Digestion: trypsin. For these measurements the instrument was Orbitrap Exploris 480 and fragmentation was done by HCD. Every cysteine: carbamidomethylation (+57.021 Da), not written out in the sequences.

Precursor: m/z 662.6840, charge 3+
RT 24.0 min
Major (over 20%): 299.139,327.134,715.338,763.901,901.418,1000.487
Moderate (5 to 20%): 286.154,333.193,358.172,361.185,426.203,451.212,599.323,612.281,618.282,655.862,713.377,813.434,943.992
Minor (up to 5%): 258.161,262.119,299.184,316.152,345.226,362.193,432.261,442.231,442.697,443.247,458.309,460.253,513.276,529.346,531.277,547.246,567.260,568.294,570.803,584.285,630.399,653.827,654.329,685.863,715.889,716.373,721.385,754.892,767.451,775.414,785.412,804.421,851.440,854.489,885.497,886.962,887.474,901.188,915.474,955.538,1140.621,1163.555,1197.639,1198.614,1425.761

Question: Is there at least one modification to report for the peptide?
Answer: No, there is none to report.

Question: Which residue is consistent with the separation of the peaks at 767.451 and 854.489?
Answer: The spacing comes out at 87.038. That corresponds to serine (S), residue mass 87.032.

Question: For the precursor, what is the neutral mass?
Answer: Mass (neutral) 1985.030 Da, computed as (m/z − 1.00728) × 3.

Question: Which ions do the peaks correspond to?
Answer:
* 345.226 = y3
* 458.309 = y4
* 529.346 = y5
* 630.399 = y6
* 767.451 = y7
* 854.489 = y8
* 955.538 = y9
* 1140.621 = y11
* 570.803 = y11 2+
* 1197.639 = y12
* 599.323 = y12 2+
* 655.862 = y13 2+
* 1425.761 = y14
* 713.377 = y14 2+
* 763.901 = y15 2+
* 813.434 = y16 2+
* 886.962 = y17 2+
* 915.474 = y18 2+
* 943.992 = y19 2+
* 361.185 = b4
* 460.253 = b5
* 754.892 = y15-H2O 2+
* 804.421 = y16-H2O 2+
* 333.193 = a4
* 432.261 = a5
* 262.119 = internal GGF
* 316.152 = internal VTD

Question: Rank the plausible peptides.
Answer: VGGFVTDLGGQTSHTAIVAR (0.99)

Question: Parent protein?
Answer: Phosphoenolpyruvate-protein phosphotransferase (ptsI, Q1CY71), residues 186 to 205.

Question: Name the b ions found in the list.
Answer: b4 and b5.

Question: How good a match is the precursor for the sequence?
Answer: The m/z calculates to 662.6850, so the error is -1.4 ppm.